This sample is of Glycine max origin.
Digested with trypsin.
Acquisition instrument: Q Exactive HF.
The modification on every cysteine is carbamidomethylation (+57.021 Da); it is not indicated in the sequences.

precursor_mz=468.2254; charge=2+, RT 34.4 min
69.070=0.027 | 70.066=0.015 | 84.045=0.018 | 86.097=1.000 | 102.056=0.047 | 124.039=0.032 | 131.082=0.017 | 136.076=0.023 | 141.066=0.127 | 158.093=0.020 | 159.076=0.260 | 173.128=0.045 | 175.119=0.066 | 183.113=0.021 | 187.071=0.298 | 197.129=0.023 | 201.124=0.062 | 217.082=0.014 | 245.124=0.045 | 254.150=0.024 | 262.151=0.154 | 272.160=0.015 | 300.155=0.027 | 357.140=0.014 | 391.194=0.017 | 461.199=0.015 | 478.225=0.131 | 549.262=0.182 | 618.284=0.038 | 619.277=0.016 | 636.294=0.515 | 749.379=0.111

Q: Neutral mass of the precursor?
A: In daltons, 934.436, from (m/z − 1.00728) × 2.

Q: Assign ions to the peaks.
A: 175.119: y1 +R; 262.151: y2 +S; 391.194: y3 +E; 478.225: y4 +S; 549.262: y5 +A; 636.294: y6 +S; 749.379: y7 +I; 187.071: b2 +GE; 300.155: b3 +I; 158.093: y1-NH3; 245.124: y2-NH3; 461.199: y4-NH3; 618.284: y6-H2O; 159.076: a2; 272.160: a3; 173.128: internal IS-CO; 183.113: internal IS-H2O; 201.124: internal IS; 217.082: internal SE; 84.045: immonium E-H2O; 86.097: immonium L/I; 102.056: immonium E

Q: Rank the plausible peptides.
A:
#1 GEISASESR, near certain, 99%

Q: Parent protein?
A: ATP synthase subunit alpha, chloroplastic (atpA, Q2PMS8), residues 120 to 128.